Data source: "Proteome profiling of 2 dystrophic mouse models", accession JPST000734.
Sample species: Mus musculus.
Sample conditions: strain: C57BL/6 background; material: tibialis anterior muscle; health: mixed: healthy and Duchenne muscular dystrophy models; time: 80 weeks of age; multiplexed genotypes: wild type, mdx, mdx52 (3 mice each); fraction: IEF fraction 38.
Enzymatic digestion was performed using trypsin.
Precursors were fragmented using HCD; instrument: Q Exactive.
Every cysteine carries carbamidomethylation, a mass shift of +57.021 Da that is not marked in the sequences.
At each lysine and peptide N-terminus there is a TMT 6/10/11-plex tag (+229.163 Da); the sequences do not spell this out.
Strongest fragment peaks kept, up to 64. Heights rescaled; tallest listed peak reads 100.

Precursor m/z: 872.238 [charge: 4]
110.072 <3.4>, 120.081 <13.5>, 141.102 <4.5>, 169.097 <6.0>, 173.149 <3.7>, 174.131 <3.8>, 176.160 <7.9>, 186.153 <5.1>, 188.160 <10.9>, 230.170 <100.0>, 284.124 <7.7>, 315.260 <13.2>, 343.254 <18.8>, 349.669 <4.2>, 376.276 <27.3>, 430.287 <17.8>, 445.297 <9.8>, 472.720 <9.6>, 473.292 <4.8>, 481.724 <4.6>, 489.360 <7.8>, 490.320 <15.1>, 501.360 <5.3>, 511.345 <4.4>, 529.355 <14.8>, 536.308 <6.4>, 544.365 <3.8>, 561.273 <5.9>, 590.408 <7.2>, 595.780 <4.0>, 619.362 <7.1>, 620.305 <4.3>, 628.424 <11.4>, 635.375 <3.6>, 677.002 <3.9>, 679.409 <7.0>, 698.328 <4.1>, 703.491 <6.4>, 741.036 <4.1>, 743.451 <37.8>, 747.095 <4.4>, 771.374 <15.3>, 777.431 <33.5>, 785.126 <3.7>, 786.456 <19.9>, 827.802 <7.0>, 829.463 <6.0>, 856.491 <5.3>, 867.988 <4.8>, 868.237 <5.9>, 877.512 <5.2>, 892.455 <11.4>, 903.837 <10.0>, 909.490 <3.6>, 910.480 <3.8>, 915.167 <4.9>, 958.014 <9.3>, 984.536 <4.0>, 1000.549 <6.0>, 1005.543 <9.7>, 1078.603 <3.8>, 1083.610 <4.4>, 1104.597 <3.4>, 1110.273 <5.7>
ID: LSVVDQEKVDKFM(+31.99)IELDGTENK, very likely
Modifications: dioxidation on M13
Chemical formula: C142[13C]16H261N31[15N]4O49S
Matched intensity: 68%
Cleavages seen: 15 of 21
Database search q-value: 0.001
From protein: Beta-enolase (Eno3, P21550)
Protein positions: 82-103
Organism: Mus musculus
Peak annotations: 120.081 Imm-F | 230.170 cleaved tag | 315.260 a1 | 343.254 b1 | 376.276 y1 | 430.287 b2 | 473.292 y2-NH3 | 490.320 y2 | 501.360 a3 | 511.345 b3-H2O | 529.355 b3 | 619.362 y3 | 628.424 b4 | 679.409 b8²⁺ | 743.451 b5 | 747.095 b13³⁺ | 777.431 y5 | 786.456 b10²⁺ | 827.802 b15³⁺ | 829.463 y15³⁺ | 867.988 precursor-NH3⁴⁺ | 868.237 precursor-NH3⁴⁺ M+1 | 892.455 y6 | 903.837 b17³⁺ | 915.167 y17³⁺ | 958.014 y12²⁺ | 1000.549 b7 | 1005.543 y7